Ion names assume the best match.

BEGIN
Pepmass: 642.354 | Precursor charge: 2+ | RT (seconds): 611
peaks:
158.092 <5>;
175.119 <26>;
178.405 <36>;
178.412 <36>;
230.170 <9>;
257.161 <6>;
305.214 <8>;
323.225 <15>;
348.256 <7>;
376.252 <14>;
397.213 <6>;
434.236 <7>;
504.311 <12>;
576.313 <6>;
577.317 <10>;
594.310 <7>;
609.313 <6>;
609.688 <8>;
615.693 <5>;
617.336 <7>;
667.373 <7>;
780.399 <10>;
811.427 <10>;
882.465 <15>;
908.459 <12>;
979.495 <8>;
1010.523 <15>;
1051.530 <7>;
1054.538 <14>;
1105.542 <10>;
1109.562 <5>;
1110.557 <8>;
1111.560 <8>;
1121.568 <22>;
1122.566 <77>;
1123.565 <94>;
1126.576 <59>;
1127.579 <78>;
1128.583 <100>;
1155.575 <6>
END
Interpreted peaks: 175.12: y1 +R | 617.34: y6 | 780.40: y7 +Y | 908.46: y8 +Q | 376.25: b1 +[TMTpro]-A | 504.31: b2 +Q | 667.37: b3 +Y | 811.43: b5 +SG | 882.47: b6 +A | 1010.52: b7 +Q | 158.09: y1-NH3 | 257.16: y2-NH3 | 348.26: a1 | 305.21: cleaved tag
Match: [TMTpro]-AQYSGAQVR [very high, 99%]
Bonds covered: 7 of 8 | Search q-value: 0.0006 | Neutral mass: 1282.693 Da | Termini: one end was not made by the enzyme | Order not fixed by the main ion series: S4-G5

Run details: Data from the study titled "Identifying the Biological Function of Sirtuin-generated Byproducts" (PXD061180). The sample under study is from Homo sapiens. Recorded for this sample: strain: HCT116; material: cell lysate; extract: soluble fraction after 48-58 °C heat gradient; multiplexed treatments: water control, O-acetyl-ADP-ribose, ADP-ribose, nicotinamide, NAD, AMP (1 mM each). Peptides were generated by digestion with trypsin. Instrument and fragmentation method: Orbitrap Fusion Lumos, HCD.